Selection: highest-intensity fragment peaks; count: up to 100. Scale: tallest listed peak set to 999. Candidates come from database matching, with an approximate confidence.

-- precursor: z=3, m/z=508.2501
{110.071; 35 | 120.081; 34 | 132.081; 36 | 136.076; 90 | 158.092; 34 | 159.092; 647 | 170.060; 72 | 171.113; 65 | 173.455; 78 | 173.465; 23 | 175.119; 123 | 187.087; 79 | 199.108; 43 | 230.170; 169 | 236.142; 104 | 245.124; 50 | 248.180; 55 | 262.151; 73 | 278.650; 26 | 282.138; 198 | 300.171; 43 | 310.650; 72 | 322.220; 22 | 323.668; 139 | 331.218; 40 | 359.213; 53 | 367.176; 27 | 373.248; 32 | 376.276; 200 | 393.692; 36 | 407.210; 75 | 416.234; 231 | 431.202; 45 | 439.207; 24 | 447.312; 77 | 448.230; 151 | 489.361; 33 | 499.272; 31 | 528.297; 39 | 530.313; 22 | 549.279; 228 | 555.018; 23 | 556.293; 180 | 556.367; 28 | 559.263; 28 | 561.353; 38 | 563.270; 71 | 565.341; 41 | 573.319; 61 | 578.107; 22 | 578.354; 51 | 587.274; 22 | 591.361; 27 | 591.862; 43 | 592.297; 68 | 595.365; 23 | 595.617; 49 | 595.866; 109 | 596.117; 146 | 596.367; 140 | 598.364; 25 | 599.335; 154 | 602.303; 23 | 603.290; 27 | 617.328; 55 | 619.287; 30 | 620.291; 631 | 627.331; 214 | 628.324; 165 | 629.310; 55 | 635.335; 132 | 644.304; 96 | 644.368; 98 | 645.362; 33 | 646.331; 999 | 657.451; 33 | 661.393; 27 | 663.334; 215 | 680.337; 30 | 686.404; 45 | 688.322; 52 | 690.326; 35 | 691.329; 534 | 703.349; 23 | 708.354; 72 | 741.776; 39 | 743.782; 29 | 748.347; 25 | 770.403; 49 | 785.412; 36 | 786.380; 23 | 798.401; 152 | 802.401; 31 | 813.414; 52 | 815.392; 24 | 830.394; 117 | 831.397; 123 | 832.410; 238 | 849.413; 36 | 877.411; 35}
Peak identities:
158.092 y1-NH3
159.092 Imm-W
171.113 internal-PT-CO
175.119 y1
199.108 internal-PT
230.170 tag ion
245.124 y2-NH3
262.151 y2
323.668 y5^2
331.218 a1
359.213 b1
416.234 b2
431.202 y3-NH3
448.230 y3
499.272 b3-CH4SO
549.279 y4
556.293 b4-CH4SO
563.270 b3
592.297 a4
620.291 b4
627.331 b5-CH4SO
628.324 y5-H2O
629.310 y5-NH3
646.331 y5
663.334 a5
691.329 b5
813.414 b6-CH4SO
832.410 y6
849.413 a6
877.411 b6
Match: (tmt)-EGM(ox)GAWPTWSR, very strong, 99%
Modified residues: a TMT 6/10/11-plex tag on the N-terminus and oxidation on M3 | Formula: C65[13C]4H100N17[15N]O19S | Precursor mass error: +3.1 ppm | Matched intensity: 58% | Cleavages seen: 10 of 10 | From protein: Lysozyme-like protein 4 (LYZL4, Q96KX0) | Location: 119-129 | Measured neutral mass: 1521.728 Da

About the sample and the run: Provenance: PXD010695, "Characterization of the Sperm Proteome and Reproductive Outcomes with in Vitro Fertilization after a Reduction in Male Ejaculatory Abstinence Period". Sample species: Homo sapiens. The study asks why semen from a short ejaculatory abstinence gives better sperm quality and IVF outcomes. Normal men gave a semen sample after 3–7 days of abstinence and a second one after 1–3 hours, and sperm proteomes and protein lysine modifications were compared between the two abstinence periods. Conditions of this sample: material: sperm from semen; clinical group: normal. The peptides result from digestion with trypsin. MS/MS on Orbitrap Fusion, fragmentation by HCD.